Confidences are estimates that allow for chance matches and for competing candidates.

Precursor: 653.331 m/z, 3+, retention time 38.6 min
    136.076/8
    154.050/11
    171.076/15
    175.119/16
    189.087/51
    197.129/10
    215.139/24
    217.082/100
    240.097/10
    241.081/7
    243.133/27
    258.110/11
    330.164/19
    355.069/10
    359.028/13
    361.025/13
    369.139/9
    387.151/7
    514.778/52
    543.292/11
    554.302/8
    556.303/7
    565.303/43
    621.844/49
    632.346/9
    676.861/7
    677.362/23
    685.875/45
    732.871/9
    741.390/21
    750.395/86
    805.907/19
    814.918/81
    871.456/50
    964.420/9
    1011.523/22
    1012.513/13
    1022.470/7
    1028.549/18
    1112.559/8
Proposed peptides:
#1 SELEEQLTPVAEETRAR: confident
Molecular formula: C81H136N24O32; Cleavages seen: 9 of 16; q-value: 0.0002; From protein: Apolipoprotein E (APOE, P02649); Residues: 94-110; Measured neutral mass: 1956.971 Da
Fragment assignments: 175.119: y1 | 632.346: y5 | 1028.549: y9 | 514.778: y9++ | 565.303: y10++ | 621.844: y11++ | 685.875: y12++ | 750.395: y13++ | 814.918: y14++ | 871.456: y15++ | 217.082: b2 | 330.164: b3 | 1011.523: y9-NH3 | 677.362: y12-NH3++ | 741.390: y13-H2O++ | 805.907: y14-H2O++ | 189.087: a2 | 197.129: int. PV | 215.139: int. LT | 240.097: int. EQ-H2O | 243.133: int. EL | 258.110: int. EQ | 369.139: int. EEQ-H2O | 387.151: int. EEQ

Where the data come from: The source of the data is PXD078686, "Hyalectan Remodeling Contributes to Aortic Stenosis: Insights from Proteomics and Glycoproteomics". The sample originates from Homo sapiens. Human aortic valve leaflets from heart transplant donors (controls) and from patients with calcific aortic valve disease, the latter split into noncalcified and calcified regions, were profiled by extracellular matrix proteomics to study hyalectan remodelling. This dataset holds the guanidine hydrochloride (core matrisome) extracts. Sample conditions: material: aortic valve leaflet; extract: 4 M guanidine hydrochloride extract (core matrisome), deglycosylated. Protein digestion was performed with trypsin. The spectra come from Q Exactive HF, and fragmentation was by HCD.